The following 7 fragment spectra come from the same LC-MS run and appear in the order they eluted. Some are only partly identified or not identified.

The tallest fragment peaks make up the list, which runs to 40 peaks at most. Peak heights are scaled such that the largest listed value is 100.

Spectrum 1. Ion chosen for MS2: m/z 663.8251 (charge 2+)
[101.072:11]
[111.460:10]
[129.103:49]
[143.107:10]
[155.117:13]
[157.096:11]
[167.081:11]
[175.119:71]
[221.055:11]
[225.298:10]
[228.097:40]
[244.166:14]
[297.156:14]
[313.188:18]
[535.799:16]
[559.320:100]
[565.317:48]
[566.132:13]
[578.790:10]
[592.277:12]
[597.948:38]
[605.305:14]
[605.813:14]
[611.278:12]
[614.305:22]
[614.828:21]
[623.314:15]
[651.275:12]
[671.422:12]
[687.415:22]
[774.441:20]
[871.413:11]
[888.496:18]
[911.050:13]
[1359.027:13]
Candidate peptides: {"SAS(+79.97)LNSKPSSLR": "good", "S(+79.97)ASLNSKPSSLR": "speculative"}
Intensity explained: 41%
Protein match: Inositol 1,4,5-triphosphate receptor associated 2 (IRAG2, Q12912)
What each peak is for the leading candidate: [(175.119, "y1"), (228.097, "b3-98"), (313.188, "int(SKP)"), (535.799, "y10-98^2"), (559.320, "y5"), (687.415, "y6"), (774.441, "y7"), (888.496, "y8")]

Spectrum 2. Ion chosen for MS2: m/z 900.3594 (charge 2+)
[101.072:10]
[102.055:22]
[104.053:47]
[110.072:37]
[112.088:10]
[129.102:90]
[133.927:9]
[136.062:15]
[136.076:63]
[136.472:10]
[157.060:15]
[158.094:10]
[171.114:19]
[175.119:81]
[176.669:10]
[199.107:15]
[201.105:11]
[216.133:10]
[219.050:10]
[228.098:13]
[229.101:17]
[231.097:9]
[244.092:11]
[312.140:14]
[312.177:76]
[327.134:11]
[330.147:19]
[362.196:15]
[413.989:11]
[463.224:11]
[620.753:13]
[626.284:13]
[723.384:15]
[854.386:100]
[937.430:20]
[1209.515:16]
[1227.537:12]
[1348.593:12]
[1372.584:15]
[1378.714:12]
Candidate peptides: {"TPMYGSQT(+79.97)PMYGSGSR": "good"}
Intensity explained: 49%
Protein match: Transcription elongation factor SPT5 (SUPT5H, O00267)
What each peak is: [(101.072, "Q immonium"), (104.053, "M immonium"), (112.088, "R-17 immonium"), (136.076, "Y immonium"), (158.094, "y1-17"), (171.114, "a2"), (175.119, "y1"), (199.107, "b2"), (201.105, "int(PM-28)"), (229.101, "int(PM)"), (312.140, "b3-18"), (330.147, "b3"), (463.224, "y5"), (626.284, "y6"), (854.386, "y8"), (1372.584, "y13-98")]

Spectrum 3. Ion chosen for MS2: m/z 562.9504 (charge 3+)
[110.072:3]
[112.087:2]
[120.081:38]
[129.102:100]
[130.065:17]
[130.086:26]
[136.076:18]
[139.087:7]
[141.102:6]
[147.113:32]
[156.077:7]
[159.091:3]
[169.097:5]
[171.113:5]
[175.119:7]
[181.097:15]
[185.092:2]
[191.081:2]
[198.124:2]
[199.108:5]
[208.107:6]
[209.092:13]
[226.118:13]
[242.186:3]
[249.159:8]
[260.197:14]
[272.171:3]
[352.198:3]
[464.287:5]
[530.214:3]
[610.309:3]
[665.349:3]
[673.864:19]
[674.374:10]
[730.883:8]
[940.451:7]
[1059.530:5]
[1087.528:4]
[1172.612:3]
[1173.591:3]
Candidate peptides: {"KNPTRWS(+79.97)TTAGFLK": "speculative", "KNPTRWST(+79.97)TAGFLK": "speculative", "KNPTRWSTT(+79.97)AGFLK": "speculative", "KNPT(+79.97)RWSTTAGFLK": "speculative"}
Protein match: Partitioning defective 3 homolog (PARD3, Q8TEW0)
What each peak is for the leading candidate: [(112.087, "R-17 immonium"), (120.081, "F immonium"), (129.102, "y1-18"), (130.086, "y1-17"), (147.113, "y1"), (159.091, "W immonium"), (226.118, "b2-17"), (242.186, "y2-18"), (260.197, "y2"), (464.287, "y4"), (665.349, "b12-98^2"), (673.864, "y12-98^2"), (730.883, "y13-98^2")]

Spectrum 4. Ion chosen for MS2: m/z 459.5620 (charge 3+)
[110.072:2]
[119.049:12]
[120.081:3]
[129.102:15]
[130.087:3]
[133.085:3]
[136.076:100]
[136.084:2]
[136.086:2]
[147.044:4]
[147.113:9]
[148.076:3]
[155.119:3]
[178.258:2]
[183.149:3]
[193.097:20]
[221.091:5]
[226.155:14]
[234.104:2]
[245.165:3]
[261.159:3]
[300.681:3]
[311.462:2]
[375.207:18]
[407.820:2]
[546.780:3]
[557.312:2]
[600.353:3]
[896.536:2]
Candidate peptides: {"YGYLS(+79.97)LPKPMK": "tentative", "YGY(+79.97)LSLPKPMK": "speculative"}
Protein match: Alpha-catulin (CTNNAL1, Q9UBT7)
What each peak is for the leading candidate: [(129.102, "y1-18"), (130.087, "y1-17"), (136.076, "Y immonium"), (147.113, "y1"), (193.097, "a2"), (221.091, "b2"), (226.155, "int(PK)"), (300.681, "y5^2"), (375.207, "y3"), (600.353, "y5")]

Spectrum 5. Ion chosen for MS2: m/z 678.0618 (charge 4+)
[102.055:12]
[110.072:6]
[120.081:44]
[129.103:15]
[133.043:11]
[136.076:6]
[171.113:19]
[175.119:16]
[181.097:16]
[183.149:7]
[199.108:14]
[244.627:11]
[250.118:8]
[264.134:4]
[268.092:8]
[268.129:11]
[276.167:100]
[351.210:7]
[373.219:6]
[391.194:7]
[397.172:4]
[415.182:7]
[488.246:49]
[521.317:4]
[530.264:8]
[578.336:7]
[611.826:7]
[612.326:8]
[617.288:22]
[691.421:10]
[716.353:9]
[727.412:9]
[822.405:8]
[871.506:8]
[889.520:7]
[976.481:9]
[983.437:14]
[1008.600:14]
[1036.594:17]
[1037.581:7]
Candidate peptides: {"LGPGRPLPTFPTSEC(+57.02)TS(+79.97)DVEPDTR": "tentative", "LGPGRPLPTFPTSEC(+57.02)T(+79.97)SDVEPDTR": "speculative", "LGPGRPLPTFPTS(+79.97)EC(+57.02)TSDVEPDTR": "speculative", "LGPGRPLPTFPT(+79.97)SEC(+57.02)TSDVEPDTR": "speculative"}
Protein match: ATP-dependent RNA helicase DDX54 (DDX54, Q8TDD1)
What each peak is for the leading candidate: [(102.055, "E immonium"), (120.081, "F immonium"), (133.043, "C(cam) immonium"), (171.113, "b2"), (175.119, "y1"), (181.097, "int(PT-18)"), (199.108, "int(PT)"), (244.627, "y4^2"), (276.167, "y2"), (391.194, "y3"), (415.182, "int(PTSE)"), (488.246, "y4"), (521.317, "int(PGRPL)"), (578.336, "b6"), (617.288, "y5"), (691.421, "b7"), (716.353, "y6"), (871.506, "b9-18"), (889.520, "b9"), (1008.600, "a10"), (1036.594, "b10")]

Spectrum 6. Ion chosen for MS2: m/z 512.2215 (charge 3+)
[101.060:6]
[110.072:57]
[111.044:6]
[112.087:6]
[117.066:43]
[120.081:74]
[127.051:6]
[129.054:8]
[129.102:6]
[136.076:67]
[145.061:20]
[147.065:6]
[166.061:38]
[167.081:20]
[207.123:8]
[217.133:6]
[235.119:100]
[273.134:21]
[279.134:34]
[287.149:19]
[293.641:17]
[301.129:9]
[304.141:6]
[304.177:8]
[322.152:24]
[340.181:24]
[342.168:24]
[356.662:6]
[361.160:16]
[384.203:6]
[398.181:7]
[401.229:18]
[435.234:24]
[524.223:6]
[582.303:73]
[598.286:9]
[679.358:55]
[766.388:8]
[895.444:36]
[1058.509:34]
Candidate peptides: {"GSPHYFS(+79.97)PFRPY": "firm"}
Intensity explained: 82%
Protein match: Serine/arginine-rich splicing factor 9 (SRSF9, Q13242)
What each peak is: [(110.072, "H immonium"), (112.087, "R-17 immonium"), (117.066, "a2"), (120.081, "F immonium"), (127.051, "b2-18"), (136.076, "Y immonium"), (145.061, "b2"), (207.123, "int(PH-28)"), (235.119, "int(PH)"), (273.134, "int(HY-28)"), (279.134, "y2"), (301.129, "int(HY)"), (304.141, "int(SPH-18)"), (304.177, "int(FR)"), (322.152, "int(SPH)"), (340.181, "y5^2"), (361.160, "b4-18"), (398.181, "int(PHY)"), (401.229, "int(PFR)"), (435.234, "y3"), (524.223, "b5-18"), (582.303, "y4"), (598.286, "y9-98^2"), (679.358, "y5"), (895.444, "y7-98"), (1058.509, "y8-98")]

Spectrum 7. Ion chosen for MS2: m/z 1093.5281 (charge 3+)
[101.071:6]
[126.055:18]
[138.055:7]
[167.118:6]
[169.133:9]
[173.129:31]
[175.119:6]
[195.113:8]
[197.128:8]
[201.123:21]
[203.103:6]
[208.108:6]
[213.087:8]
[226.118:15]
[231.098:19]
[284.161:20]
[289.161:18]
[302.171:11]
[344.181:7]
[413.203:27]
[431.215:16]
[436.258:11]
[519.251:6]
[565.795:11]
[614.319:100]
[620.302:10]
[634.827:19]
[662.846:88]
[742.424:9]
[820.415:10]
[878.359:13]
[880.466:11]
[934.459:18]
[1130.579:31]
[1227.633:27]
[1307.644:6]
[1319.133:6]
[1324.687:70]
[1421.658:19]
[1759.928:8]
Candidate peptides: {"SLTEISTDFDRSS(+79.97)PPLQPPPVNSLTTENR": "tentative", "SLTEIS(+79.97)TDFDRSSPPLQPPPVNSLTTENR": "speculative", "SLTEISTDFDRS(+79.97)SPPLQPPPVNSLTTENR": "speculative", "SLTEIST(+79.97)DFDRSSPPLQPPPVNSLTTENR": "speculative"}
Protein match: Ubiquitin carboxyl-terminal hydrolase CYLD (CYLD, Q9NQC7)
What each peak is for the leading candidate: [(101.071, "Q immonium"), (167.118, "int(PP-28)"), (169.133, "int(PV-28)"), (173.129, "a2"), (175.119, "y1"), (195.113, "int(PP)"), (197.128, "int(PV)"), (201.123, "b2"), (203.103, "int(TT)"), (213.087, "int(TE-18)"), (226.118, "int(QP)"), (231.098, "int(TE)"), (284.161, "b3-18"), (289.161, "y2"), (302.171, "b3"), (344.181, "int(LTE)"), (413.203, "b4-18"), (431.215, "b4"), (436.258, "int(PPLQ)"), (519.251, "y4"), (565.795, "y10^2"), (614.319, "y11^2"), (620.302, "y5"), (662.846, "y12^2"), (820.415, "y7"), (880.466, "y16^2"), (934.459, "y8"), (1130.579, "y10"), (1227.633, "y11"), (1324.687, "y12"), (1421.658, "b13-98"), (1759.928, "y16")]

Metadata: In terms of species, the sample is from Homo sapiens. Phosphoproteomics of human multiple myeloma cell lines to study RAS-related signaling. Here two lines, MM.1S and AMO-1, are profiled in three biological replicates each, label-free. Sample conditions: health: multiple myeloma; strain: MM.1S; extract: phosphopeptide enrichment (Fe3+-IMAC). Peptides were produced with trypsin as the protease. The mass spectrometer used was Q Exactive Plus, with HCD as the fragmentation method.